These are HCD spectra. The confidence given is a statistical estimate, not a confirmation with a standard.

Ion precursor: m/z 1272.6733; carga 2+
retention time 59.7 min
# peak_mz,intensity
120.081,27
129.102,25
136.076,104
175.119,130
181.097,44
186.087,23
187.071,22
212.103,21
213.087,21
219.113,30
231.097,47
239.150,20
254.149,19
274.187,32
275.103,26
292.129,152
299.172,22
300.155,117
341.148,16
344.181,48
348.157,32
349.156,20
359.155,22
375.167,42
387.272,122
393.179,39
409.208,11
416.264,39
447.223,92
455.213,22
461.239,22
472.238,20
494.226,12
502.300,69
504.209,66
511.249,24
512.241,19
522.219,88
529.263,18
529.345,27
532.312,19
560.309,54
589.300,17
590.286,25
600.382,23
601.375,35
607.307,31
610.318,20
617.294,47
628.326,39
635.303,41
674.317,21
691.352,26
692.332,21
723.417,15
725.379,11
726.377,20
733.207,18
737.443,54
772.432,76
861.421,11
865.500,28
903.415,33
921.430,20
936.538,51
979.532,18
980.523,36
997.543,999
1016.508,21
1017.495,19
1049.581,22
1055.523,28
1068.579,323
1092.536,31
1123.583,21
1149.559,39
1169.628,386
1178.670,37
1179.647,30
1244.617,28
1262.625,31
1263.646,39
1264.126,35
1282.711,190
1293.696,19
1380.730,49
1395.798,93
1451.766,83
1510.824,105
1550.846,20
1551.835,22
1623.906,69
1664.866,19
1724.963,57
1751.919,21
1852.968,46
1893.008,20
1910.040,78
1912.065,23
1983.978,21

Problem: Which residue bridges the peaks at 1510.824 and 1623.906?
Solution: Between the peaks lies a gap of 113.082, matching leucine or isoleucine (L/I), for which the residue mass is 113.084.

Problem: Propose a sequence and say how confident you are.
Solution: YQTEIGQTLDLLTAPQGNVDLVR
Probability: 0.99

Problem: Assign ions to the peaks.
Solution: y(1) (175.119) | y(2) (274.187) | y(3) (387.272) | y(4) (502.300) | y(7) (772.432) | y(9) (997.543) | y(10) (1068.579) | y(11) (1169.628) | y(12) (1282.711) | y(13) (1395.798) | y(14) (1510.824) | y(15) (1623.906) | y(16) (1724.963) | y(18) (1910.040) | b(2) (292.129) | b(3) (393.179) | b(4) (522.219) | b(5) (635.303) | b(6) (692.332) | b(8) (921.430) | b(11) (1262.625) | y(9)-H2O (979.532) | y(9)-NH3 (980.523) | y(18)-NH3 (1893.008) | b(2)-NH3 (275.103) | b(3)-H2O (375.167) | b(4)-H2O (504.209) | b(5)-H2O (617.294) | b(6)-H2O (674.317) | b(8)-H2O (903.415) | b(9)-H2O (1016.508) | b(9)-NH3 (1017.495) | b(11)-H2O (1244.617) | a(4) (494.226) | a(5) (607.307) | GQ internal (186.087) | TE-H2O internal (213.087) | TE internal (231.097) | IGQ internal (299.172) | EIG internal (300.155) | QTE-H2O internal (341.148) | TEI internal (344.181) | QTE internal (359.155) | QTEI internal (472.238) | Y immonium (136.076)

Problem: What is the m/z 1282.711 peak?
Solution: m/z 1282.711 is labelled y(12), which refers to the last 12 residues (LTAPQGNVDLVR), charge 1+.